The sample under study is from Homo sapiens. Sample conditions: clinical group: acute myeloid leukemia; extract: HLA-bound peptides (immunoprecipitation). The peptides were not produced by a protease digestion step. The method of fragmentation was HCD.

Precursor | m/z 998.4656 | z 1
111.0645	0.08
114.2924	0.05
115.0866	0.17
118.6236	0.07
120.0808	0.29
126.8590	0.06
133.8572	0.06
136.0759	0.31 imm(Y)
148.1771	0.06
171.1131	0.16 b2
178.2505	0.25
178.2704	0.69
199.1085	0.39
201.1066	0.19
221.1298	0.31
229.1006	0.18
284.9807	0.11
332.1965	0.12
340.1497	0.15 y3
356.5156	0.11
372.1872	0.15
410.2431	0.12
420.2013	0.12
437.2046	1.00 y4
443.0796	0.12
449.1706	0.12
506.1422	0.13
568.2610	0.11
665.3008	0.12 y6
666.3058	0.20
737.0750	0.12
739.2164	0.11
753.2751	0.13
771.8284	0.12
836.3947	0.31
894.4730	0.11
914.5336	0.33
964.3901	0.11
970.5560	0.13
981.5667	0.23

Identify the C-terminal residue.
Tyrosine (Y).

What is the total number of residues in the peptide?
9 residues.

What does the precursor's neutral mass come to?
It comes to 997.458 Da, via (m/z − 1.00728) × 1.

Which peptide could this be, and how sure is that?
1) IGYPMPTGY, 0.95

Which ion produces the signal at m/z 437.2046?
m/z 437.2046 is due to y4, that is, the last 4 residues (PTGY), charge 1+.